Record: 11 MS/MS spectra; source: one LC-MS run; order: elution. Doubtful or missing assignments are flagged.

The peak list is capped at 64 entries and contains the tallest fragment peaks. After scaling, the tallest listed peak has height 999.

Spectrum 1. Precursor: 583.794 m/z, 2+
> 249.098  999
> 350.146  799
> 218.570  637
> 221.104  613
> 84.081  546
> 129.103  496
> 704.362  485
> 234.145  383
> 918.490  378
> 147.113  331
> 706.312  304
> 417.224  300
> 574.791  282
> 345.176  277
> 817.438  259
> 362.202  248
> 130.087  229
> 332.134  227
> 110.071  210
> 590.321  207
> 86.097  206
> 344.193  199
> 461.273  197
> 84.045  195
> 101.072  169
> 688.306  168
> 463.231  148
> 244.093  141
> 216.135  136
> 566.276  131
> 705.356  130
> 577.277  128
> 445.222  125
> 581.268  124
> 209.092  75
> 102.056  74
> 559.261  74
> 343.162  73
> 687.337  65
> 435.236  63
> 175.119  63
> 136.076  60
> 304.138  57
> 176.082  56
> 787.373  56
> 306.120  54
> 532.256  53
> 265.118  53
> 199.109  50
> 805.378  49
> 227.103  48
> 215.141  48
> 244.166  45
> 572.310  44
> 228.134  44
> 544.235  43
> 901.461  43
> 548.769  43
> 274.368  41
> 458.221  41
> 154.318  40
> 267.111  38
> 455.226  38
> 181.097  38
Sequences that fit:
1. YWINEK(cm)QK [0.55]
Annotation:
ion	m/z
immonium E-18	84.045
immonium K-17	84.081
immonium L/I	86.097
immonium Q	101.072
immonium E	102.056
y1-18	129.103
y1-17	130.087
immonium Y	136.076
y1	147.113
b2-18	332.134
b2	350.146
a3	435.236
b3-18	445.222
y3	461.273
b3	463.231
b4-18	559.261
y4-18	572.310
precursor-18^2	574.791
b4	577.277
y4	590.321
y5-17	687.337
b5-18	688.306
y5	704.362
b5	706.312
y6	817.438

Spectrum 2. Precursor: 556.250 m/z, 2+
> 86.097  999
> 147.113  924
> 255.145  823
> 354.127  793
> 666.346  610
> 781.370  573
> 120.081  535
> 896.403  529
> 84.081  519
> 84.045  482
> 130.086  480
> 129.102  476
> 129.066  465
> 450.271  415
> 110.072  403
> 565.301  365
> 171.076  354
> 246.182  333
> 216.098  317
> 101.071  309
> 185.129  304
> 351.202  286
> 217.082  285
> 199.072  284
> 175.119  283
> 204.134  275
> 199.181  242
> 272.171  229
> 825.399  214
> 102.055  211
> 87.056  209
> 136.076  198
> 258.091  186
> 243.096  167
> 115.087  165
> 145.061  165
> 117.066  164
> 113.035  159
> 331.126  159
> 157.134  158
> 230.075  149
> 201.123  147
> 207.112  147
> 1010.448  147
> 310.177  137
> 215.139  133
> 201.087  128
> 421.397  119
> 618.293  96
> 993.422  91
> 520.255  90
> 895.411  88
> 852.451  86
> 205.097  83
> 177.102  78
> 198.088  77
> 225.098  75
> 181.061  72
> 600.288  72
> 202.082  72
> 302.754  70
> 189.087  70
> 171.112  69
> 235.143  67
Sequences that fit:
1. TNN(deam)DTDGFVK [0.98]
Chemical formula: C46H70N12O20 | Intensity explained: 40% | From protein: Dihydrolipoyl dehydrogenase (Dld, Q9VVL7) | Species: Drosophila melanogaster
Annotation:
ion	m/z
immonium K-17	84.081
immonium N	87.056
immonium F	120.081
y1-18	129.102
y1-17	130.086
y1	147.113
b2-18	198.088
b2-17	199.072
b2	216.098
y2	246.182
b3	331.126
y4	450.271
y5	565.301
y6	666.346
y7	781.370
y8	896.403
y9-17	993.422
y9	1010.448

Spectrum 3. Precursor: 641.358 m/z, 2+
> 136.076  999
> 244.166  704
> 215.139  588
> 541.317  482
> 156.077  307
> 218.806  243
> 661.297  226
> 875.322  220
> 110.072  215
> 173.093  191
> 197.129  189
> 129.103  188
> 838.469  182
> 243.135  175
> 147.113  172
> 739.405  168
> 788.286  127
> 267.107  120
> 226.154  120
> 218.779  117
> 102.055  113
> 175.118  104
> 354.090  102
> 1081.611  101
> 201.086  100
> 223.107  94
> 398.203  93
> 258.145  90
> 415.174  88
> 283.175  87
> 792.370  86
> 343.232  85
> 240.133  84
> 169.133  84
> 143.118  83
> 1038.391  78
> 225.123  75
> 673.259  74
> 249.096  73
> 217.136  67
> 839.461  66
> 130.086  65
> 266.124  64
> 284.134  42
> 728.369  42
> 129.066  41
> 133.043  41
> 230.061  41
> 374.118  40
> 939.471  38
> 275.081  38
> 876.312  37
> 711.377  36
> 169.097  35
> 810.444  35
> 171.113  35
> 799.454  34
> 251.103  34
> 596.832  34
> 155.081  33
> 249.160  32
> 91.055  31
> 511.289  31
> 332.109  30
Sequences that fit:
1. AEPK(cam)DIVEVPK [0.70]
Annotation:
ion	m/z
immonium E	102.055
y1-18	129.103
y1-17	130.086
y1	147.113
a2	173.093
b2	201.086
y2-18	226.154
y2	244.166
y3	343.232
internal-PK(cam)D	398.203
internal-PK(cam)DI	511.289
y9^2	541.317
y10-18^2	596.832
b6	711.377
y7	799.454
b7	810.444
b8	939.471
y9	1081.611

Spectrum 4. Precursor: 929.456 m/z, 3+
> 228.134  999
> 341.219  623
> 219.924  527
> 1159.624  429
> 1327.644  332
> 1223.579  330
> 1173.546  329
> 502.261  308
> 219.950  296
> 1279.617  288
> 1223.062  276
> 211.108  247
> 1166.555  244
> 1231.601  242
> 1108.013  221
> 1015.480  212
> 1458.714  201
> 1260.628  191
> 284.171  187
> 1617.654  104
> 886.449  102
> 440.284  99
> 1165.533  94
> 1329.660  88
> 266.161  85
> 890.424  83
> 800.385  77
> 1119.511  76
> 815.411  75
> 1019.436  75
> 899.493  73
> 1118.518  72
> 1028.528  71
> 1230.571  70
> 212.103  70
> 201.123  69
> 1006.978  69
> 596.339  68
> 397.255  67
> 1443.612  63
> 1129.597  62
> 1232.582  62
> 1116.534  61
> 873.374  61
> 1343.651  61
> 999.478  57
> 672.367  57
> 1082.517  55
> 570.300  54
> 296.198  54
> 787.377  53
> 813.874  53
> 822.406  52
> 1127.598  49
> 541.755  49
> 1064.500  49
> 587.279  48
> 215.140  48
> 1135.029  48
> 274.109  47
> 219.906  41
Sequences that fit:
1. VQLVMSDSDRVVEPNTEATGMELHK as its M+1 isotope [0.99]
Chemical formula: C116H193N33O42S2 | Intensity explained: 52%
Annotation:
ion	m/z
b2-17	211.108
internal-PN	212.103
b2	228.134
y2-18	266.161
y2	284.171
b3	341.219
y3	397.255
b4	440.284
y7	815.411
y8	886.449
y18^2	1006.978
y9	1015.480
y19^2	1064.500
y20^2	1108.013
y10	1116.534
y21^2	1173.546
y22^2	1223.062
y11	1230.571
y23^2	1279.617
y12	1327.644
b12	1329.660
y24^2	1343.651
b13	1458.714

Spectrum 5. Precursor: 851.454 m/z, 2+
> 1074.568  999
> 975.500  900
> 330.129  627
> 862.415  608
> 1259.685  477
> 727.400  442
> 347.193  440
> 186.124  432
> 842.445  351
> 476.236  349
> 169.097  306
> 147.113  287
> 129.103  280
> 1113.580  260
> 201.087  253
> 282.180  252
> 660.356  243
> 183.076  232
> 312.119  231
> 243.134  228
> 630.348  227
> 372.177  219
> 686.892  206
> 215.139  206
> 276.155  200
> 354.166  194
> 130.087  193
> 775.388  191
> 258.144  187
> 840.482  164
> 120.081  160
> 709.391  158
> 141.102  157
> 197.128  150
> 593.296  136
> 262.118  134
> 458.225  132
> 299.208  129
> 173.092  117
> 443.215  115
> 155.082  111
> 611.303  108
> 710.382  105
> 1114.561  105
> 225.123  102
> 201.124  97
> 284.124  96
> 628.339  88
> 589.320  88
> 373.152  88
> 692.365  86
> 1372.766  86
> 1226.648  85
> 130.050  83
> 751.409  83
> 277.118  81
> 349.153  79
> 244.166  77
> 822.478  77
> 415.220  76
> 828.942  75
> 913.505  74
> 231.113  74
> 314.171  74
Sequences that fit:
1. EAELK(cam)VLSDAIEAEK [0.90]
Chemical formula: C73H124N18O28 | Intensity explained: 75% | From protein: ATP synthase subunit b, mitochondrial (ATPsynB, Q94516) | Species: Drosophila melanogaster
Annotation:
ion	m/z
y1-18	129.103
y1-17	130.087
y1	147.113
a2	173.092
b2-18	183.076
b2	201.087
internal-LS	201.124
internal-EL-28	215.139
internal-EL-18	225.123
internal-EL	243.134
y2-18	258.144
y2	276.155
internal-LK(cam)	299.208
b3-18	312.119
internal-AEL	314.171
b3	330.129
y3	347.193
a4	415.220
b4	443.215
y4-18	458.225
y4	476.236
y5	589.320
b5-17	611.303
y11^2	630.348
y6	660.356
y12^2	686.892
b6-18	709.391
b6	727.400
y13^2	751.409
y7	775.388
b7-18	822.478
b7	840.482
precursor-18^2	842.445
y8	862.415
y9	975.500
y10	1074.568
b10	1113.580
y11	1259.685
y12	1372.766

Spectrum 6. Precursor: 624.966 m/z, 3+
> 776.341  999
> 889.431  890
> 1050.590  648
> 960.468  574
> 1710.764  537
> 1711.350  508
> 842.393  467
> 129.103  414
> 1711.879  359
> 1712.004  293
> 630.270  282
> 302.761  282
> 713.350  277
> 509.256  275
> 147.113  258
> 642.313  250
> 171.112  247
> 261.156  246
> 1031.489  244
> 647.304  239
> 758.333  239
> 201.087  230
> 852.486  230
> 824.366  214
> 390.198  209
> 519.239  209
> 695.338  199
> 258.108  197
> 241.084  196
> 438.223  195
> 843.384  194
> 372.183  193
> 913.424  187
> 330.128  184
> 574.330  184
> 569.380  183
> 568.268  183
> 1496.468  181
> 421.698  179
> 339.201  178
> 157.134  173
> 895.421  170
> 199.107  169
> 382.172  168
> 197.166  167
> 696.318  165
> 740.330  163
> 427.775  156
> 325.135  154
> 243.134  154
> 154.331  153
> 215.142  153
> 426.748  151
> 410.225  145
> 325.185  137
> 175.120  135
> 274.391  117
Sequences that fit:
1. QAALEEAEAALEQEENK [0.99]
Chemical formula: C77H125N21O33 | Intensity explained: 52%
Annotation:
ion	m/z
y1-18	129.103
y1	147.113
internal-EA	201.087
internal-LE	243.134
internal-EQ	258.108
y2	261.156
internal-EEA	330.128
y3-18	372.183
y3	390.198
y4	519.239
y5-17	630.270
b6	642.313
y5	647.304
b7-18	695.338
b7-17	696.318
b7	713.350
y6-18	758.333
y6	776.341
b8-18	824.366
b8	842.393
y7	889.431
b9-18	895.421
b9	913.424
y8	960.468
y9	1031.489

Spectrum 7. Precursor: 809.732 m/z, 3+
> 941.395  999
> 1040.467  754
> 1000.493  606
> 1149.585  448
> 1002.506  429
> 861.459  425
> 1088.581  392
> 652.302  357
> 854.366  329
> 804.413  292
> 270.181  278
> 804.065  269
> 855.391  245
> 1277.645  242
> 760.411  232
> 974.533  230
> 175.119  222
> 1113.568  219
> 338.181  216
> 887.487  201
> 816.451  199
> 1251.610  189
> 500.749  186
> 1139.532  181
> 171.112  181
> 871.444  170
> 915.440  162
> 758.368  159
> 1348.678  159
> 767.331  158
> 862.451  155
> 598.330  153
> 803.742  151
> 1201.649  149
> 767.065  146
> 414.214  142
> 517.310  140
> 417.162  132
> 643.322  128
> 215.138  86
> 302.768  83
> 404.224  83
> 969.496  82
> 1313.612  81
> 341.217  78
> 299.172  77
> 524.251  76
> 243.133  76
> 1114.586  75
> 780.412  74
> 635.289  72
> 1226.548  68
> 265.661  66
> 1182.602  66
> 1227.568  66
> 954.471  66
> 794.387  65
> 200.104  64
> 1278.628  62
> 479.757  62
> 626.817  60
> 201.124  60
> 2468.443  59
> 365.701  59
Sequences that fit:
1. LYHIAC(cam)LEISSVVSSDQGEYR as its M+1 isotope [0.99]
Chemical formula: C105H164N28O36S | Intensity explained: 45%
Annotation:
ion	m/z
y1	175.119
internal-IS	201.124
internal-LE-28	215.138
internal-LE	243.133
y2	338.181
b3	414.214
b8^2	500.749
y4	524.251
b5	598.330
y5-17	635.289
y5	652.302
b6	758.368
y6	767.331
y7	854.366
b7	871.444
y8	941.395
b8	1000.493
y9	1040.467
b9	1113.568
y10	1139.532
b10-18	1182.602
y11	1226.548
y12	1313.612

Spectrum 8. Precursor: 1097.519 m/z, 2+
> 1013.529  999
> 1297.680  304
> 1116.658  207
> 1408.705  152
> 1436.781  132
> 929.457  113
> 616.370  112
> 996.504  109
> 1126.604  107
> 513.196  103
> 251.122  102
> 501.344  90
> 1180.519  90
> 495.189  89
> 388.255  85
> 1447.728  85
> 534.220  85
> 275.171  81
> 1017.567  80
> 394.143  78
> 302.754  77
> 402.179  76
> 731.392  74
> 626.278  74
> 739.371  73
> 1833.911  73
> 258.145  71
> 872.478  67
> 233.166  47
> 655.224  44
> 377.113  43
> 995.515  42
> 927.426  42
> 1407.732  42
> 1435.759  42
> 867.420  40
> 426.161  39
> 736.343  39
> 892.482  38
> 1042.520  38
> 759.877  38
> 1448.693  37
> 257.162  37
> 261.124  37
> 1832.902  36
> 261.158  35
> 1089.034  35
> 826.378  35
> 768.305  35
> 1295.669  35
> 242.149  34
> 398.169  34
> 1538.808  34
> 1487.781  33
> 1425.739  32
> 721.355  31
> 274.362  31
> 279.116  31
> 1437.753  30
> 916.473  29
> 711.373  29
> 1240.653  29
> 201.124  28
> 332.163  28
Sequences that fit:
1. MFDTC(cam)LQGNIPNADDLLQK as its M+1 isotope [0.99]
Chemical formula: C93H149N25O32S2 | Intensity explained: 64% | From protein: Glycogen [starch] synthase (Glys, Q9VFC8) | Species: Drosophila melanogaster
Annotation:
ion	m/z
internal-LQ	242.149
a2	251.122
y2-18	257.162
y2-17	258.145
y2	275.171
b2	279.116
internal-DTC(cam)	377.113
y3	388.255
b3	394.143
internal-PNAD	398.169
internal-C(cam)LQ	402.179
b4	495.189
y4	501.344
internal-PNADD	513.196
y5	616.370
internal-PNADDL	626.278
b5	655.224
y6	731.392
b6	768.305
y8	916.473
y9-18	995.515
y9-17	996.504
y9	1013.529
y10	1126.604
b10	1180.519
y11	1240.653
y12	1297.680
y13-18	1407.732
y13-17	1408.705
y13	1425.739
y14	1538.808

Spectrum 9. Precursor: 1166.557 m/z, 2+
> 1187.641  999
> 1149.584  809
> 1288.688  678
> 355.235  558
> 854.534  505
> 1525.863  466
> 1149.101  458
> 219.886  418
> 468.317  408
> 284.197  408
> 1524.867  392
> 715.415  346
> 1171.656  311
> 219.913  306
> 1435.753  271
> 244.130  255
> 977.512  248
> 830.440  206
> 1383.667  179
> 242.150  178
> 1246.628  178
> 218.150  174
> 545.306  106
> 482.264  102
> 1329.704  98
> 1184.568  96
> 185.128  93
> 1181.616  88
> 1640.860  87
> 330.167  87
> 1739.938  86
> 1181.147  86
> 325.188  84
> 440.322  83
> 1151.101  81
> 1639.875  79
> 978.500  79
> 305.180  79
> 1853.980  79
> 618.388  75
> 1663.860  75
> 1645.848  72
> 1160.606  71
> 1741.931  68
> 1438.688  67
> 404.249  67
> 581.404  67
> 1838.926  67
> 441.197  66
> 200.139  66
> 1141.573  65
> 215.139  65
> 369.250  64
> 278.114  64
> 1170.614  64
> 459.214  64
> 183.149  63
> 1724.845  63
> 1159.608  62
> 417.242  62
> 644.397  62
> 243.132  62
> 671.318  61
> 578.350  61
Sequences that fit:
1. SSN(deam)YDTDLFTPIFDGIQQAAK [0.65]
2. SSNYDTDLFTPIFDGIQQAAK as its M+1 isotope [0.25]
The extra dalton could be deamidation or an isotope peak.
From protein: Alanine--tRNA ligase, mitochondrial (AlaRS-m, Q9VRJ1) | Species: Drosophila melanogaster
Annotation (first sequence):
ion	m/z
y2-18	200.139
y2	218.150
internal-TDL	330.167
y4	417.242
y5	545.306
y7	715.415
y8	830.440
y9	977.512
y11-17	1170.614
y11	1187.641
y12	1288.688
y13	1435.753
y15-18	1645.848
y15	1663.860

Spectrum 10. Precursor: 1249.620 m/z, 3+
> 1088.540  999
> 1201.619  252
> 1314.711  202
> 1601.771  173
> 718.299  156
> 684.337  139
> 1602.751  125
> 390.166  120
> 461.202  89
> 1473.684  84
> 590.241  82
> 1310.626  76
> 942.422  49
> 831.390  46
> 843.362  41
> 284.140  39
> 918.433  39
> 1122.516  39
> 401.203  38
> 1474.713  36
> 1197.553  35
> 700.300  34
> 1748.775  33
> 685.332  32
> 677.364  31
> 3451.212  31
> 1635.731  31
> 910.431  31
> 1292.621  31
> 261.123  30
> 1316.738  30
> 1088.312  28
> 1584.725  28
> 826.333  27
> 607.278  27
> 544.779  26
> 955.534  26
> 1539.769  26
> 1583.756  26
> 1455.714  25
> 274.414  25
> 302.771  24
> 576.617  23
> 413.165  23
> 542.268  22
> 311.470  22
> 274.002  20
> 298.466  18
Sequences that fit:
1. LSAEPWPEDATLYQPYEAEQILLPENASC(cam)LAVK as its M+1 isotope [0.90]
Chemical formula: C169H257N39O55S | Intensity explained: 70% | From protein: LD33138p (Mtx2, Q9VW58) | Species: Drosophila melanogaster
Annotation:
ion	m/z
internal-PY	261.123
internal-PW	284.140
internal-PYE	390.166
b4	401.203
internal-PEDA	413.165
internal-PYEA	461.202
y10^2	544.779
y6	677.364
b6	684.337
b8	910.431
y10	1088.540
b11	1197.553
y11	1201.619
b12-18	1292.621
b12	1310.626
y12	1314.711
b13	1473.684
y26-17^2	1474.713
b14-18	1583.756
b14-17	1584.725
b14	1601.771

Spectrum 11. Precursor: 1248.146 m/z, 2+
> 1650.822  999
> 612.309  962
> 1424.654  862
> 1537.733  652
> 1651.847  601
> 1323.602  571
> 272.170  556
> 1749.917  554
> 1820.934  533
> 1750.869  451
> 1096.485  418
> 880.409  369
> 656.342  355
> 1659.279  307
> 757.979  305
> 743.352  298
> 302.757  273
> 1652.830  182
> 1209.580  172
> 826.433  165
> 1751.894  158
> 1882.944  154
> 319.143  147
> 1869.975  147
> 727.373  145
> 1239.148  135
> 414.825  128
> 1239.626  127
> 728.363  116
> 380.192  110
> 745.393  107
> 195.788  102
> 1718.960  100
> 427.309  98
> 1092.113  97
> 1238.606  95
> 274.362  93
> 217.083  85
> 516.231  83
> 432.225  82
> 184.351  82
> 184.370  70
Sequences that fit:
1. EIGFNLAVLLTNLSEHMPNEPR as its M+1 isotope [0.99]
Chemical formula: C110H176N30O34S | Intensity explained: 69%
Annotation:
ion	m/z
internal-SE	217.083
y2	272.170
internal-IGFN	432.225
y5	612.309
b6-18	656.342
b7-18	727.373
b7-17	728.363
y6	743.352
b7	745.393
b8-18	826.433
y7	880.409
y9	1096.485
y10	1209.580
precursor-17^2	1239.148
y11	1323.602
y12	1424.654
y13	1537.733
y14	1650.822
y15	1749.917
y16	1820.934
b17	1882.944

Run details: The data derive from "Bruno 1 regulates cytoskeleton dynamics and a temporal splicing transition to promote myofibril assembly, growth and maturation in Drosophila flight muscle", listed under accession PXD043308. Biological source: Drosophila melanogaster. Experimental condition: material: flight muscle. The sample was digested using trypsin. Spectra were acquired by HCD fragmentation; the instrument was Q Exactive HF.